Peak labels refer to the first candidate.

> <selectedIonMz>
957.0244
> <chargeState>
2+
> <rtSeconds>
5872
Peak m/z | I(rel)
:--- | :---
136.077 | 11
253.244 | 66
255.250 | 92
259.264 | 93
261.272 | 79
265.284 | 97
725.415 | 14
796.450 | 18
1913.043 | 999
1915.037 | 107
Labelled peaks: 725.415 [b4]; 796.450 [b5]; 1913.043 [p]; 136.077 [Y immonium]
Match: (+304.21)-ASYVAPLTAQPATYR
P(correct): 0.60
Other candidates: none

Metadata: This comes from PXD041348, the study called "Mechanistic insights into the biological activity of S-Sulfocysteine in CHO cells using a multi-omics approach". Species sampled: Cricetulus griseus. Recorded for this sample: run type: fraction series; strain: CHO-K1 GS; material: cells; extract: tryptic peptides, high pH reversed-phase fraction; fraction: fraction 3. Digestion was done with trypsin. Acquisition was done on timsTOF Pro.